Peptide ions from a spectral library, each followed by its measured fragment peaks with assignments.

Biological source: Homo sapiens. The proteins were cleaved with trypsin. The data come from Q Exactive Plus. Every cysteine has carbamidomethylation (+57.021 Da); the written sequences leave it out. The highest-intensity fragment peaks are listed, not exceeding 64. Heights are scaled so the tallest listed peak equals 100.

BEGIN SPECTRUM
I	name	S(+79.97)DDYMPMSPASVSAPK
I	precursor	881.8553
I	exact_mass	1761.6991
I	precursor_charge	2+
Peak,m/z,intensidad,asignación
1,120.0806,3,
2,129.1006,5,y1-H2O
3,136.0740,17,immonium Y
4,141.1016,1,int(PA-CO)
5,147.1123,1,y1
6,152.0565,4,
7,159.0914,2,
8,169.0969,3,int(PA)
9,175.1188,4,
10,185.0563,3,b2-H3PO4
11,201.1051,3,int(MP-CO)
12,215.1389,1,
13,219.1121,1,
14,229.0997,3,int(MP)
15,238.1186,3,int(SPA-H2O)
16,244.1655,10,y2
17,251.1022,2,
18,256.1290,2,int(SPA)
19,262.1508,4,
20,283.0324,6,b2
21,300.0820,34,b3-H3PO4
22,315.2029,1,y3
23,337.1871,3,
24,398.0588,36,b3
25,402.2332,7,y4
26,417.1378,6,
27,424.2189,4,
28,435.1498,30,
29,436.0748,5,
30,463.1447,20,b4-H3PO4
31,484.2216,5,int(PMSPA)
32,533.1264,18,a4
33,536.2784,5,y11²⁺
34,561.1218,11,b4
35,594.1855,13,b5-H3PO4
36,652.3045,10,
37,756.4233,22,y8
38,792.3735,4,
39,828.3875,7,
40,843.4553,16,y9
41,1071.5480,100,y11
42,1202.5890,11,y12
END SPECTRUM
Probability correct: 99%